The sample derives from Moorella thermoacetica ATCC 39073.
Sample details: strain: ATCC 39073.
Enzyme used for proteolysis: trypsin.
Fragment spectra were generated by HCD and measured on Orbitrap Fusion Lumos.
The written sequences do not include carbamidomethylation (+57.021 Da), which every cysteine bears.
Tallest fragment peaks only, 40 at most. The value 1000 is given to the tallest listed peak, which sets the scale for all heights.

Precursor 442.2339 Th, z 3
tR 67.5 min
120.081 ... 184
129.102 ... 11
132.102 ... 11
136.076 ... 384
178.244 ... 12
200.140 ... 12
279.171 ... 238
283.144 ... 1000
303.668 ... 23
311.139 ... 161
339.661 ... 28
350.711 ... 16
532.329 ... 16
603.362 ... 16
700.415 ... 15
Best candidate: unknown
Neutral mass: 1323.680 Da